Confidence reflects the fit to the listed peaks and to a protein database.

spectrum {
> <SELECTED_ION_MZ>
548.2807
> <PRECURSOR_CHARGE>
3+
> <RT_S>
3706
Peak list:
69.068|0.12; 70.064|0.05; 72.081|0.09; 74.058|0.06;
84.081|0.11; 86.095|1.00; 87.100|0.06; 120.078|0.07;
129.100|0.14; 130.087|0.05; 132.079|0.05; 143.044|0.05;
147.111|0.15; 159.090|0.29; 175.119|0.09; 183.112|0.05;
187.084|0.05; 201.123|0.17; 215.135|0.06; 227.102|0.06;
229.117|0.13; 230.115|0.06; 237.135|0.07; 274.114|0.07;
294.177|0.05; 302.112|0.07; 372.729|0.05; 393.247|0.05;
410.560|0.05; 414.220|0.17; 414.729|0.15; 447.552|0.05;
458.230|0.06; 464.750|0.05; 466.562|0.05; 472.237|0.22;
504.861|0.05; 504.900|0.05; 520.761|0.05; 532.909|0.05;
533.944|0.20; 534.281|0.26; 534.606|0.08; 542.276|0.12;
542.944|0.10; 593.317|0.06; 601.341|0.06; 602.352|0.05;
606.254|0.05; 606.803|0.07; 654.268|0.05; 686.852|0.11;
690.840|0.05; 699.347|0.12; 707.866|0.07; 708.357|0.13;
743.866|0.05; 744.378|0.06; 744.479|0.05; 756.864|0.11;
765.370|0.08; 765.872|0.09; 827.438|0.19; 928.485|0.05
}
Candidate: IDWK[+43.0058]ETPEAHVFK (prob. 80%); alternatively anything else (prob. 20%)
Assigned peaks:
86.095: imm(L/I)
159.090: imm(W)
472.237: y11³⁺
827.438: y7
414.220: y7²⁺
201.123: a2
147.111: y1
229.117: b2
699.347: y11-NH3²⁺
542.276: prec-H2O³⁺
84.081: imm(K-NH3)
756.864: y12-NH3²⁺
72.081: imm(V)
765.872: y12²⁺ iso1
765.370: y12²⁺
120.078: imm(F)
707.866: y11²⁺
237.135: internal-HV
302.112: internal-DW
87.100: imm(L/I) iso1
227.102: internal-PE
601.341: y5
928.485: y8
393.247: y3
70.064: imm(P)
520.761: y9-NH3²⁺
130.087: y1-NH3
464.750: y8²⁺
294.177: y2

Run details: The sample derives from Morus alba. Sample details: material: suspension culture cells; extract: total protein, phenol extraction, tryptic digest. The peptides result from digestion with trypsin. Recorded with CID fragmentation (instrument: 6550 iFunnel Q-TOF LC/MS).